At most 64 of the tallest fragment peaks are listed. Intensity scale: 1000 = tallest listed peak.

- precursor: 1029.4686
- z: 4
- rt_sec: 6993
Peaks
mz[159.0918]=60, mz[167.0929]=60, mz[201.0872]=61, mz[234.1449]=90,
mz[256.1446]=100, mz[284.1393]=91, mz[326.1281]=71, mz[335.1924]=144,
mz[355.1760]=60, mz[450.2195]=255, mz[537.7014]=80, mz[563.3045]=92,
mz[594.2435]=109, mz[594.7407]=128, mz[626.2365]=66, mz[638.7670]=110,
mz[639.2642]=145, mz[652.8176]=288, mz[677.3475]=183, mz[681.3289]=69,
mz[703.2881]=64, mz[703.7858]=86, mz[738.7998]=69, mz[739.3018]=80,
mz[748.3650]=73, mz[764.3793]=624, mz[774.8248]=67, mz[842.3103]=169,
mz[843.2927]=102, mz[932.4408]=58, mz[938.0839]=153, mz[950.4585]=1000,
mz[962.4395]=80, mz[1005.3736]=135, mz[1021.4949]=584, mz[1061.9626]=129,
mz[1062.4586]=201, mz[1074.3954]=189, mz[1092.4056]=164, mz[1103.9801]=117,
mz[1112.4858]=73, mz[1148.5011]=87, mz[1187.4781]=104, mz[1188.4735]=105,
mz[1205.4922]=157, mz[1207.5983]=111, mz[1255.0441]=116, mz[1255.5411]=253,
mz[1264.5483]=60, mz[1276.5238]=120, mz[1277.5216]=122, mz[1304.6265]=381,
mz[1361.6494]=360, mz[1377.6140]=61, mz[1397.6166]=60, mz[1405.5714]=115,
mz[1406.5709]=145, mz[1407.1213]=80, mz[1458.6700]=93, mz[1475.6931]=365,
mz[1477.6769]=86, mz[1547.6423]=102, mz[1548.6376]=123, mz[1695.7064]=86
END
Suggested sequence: H[Carbamidomethyl]MNADTDYSIAEAAFNKGETAMTINGPWAWSNIDTSK 0.50 or HM[Carbamidomethyl]NADTDYSIAEAAFNKGETAMTINGPWAWSNIDTSK 0.20 or none of these 0.30
Peaks accounted for, assuming the first:
mz,ion
167.0929,a1
201.0872,int. AE
234.1449,y2
256.1446,int. PW-CO
284.1393,int. PW
326.1281,b2
335.1924,y3
355.1760,int. PWA
450.2195,y4
537.7014,b9-H2O++
563.3045,y5
594.2435,b10-H2O++
594.7407,b10-NH3++
626.2365,b5
638.7670,b11++
639.2642,b11++ isotope
652.8176,y11++
677.3475,y6
681.3289,y12++
703.2881,b12++
703.7858,b12++ isotope
738.7998,b13++
739.3018,b13++ isotope
764.3793,y7
842.3103,b7
932.4408,y8-H2O
950.4585,y8
1005.3736,b8
1021.4949,y9
1061.9626,b19++
1062.4586,b19++ isotope
1074.3954,b9-H2O
1092.4056,b9
1103.9801,b20-NH3++
1112.4858,b20++
1187.4781,b10-H2O
1188.4735,b10-NH3
1205.4922,b10
1255.0441,b23-H2O++
1255.5411,b23-NH3++
1276.5238,b11
1277.5216,b11 isotope
1304.6265,y11
1361.6494,y12
1377.6140,b25++
1397.6166,b26-NH3++
1405.5714,b12
1406.5709,b12 isotope
1458.6700,y13-NH3
1475.6931,y13
1547.6423,b14
1548.6376,b14 isotope

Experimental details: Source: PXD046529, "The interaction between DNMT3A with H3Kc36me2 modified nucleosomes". The sample comes from Homo sapiens. Digestion protease: trypsin. The peptides were measured on Orbitrap Fusion Lumos.